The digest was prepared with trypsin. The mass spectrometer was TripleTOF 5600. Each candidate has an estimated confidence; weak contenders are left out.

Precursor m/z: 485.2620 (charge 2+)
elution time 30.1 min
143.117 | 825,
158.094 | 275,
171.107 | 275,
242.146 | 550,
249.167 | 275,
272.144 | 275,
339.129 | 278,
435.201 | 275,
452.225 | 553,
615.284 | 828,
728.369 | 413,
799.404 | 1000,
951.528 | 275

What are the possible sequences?
GIALYYGGR - 99%

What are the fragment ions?
143.117	a(2)
158.094	y(1)-17
242.146	b(3)
435.201	y(4)-17
452.225	y(4)
615.284	y(5)
728.369	y(6)
799.404	y(7)

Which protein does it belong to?
Lipoprotein NlpI (nlpI, P0AFB3, Escherichia coli), residues 137 to 145.

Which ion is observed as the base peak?
The identity of the m/z 799.404 peak is y(7): the last 7 residues (ALYYGGR), charge 1+.